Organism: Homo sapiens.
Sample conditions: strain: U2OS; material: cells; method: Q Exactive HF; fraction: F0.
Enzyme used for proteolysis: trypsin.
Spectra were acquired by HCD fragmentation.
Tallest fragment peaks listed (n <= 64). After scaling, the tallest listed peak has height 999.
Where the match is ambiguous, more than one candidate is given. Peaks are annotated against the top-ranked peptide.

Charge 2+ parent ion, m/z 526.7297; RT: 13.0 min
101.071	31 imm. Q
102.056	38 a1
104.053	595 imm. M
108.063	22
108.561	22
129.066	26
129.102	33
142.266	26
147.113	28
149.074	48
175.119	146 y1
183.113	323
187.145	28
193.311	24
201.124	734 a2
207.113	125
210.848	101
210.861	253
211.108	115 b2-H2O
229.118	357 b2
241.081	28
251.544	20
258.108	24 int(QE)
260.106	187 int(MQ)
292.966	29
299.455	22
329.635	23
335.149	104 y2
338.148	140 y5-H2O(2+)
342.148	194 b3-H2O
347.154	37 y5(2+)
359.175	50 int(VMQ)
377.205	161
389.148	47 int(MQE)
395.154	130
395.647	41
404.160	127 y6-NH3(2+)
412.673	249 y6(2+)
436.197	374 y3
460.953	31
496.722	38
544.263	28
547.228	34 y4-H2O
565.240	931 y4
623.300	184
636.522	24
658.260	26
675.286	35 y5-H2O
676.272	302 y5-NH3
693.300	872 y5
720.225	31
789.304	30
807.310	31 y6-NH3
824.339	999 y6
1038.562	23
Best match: EVMQETC[Carbamidomethyl]R (confident, 99%)
Formula: C40H69N13O16S2
Calculated mass: 1051.4427 Da
Precursor error: +2.1 ppm
Bond coverage: 6 of 7
Taxon: Homo sapiens
Precursor neutral mass: 1051.445 Da
Stretches of unproven order: E1-V2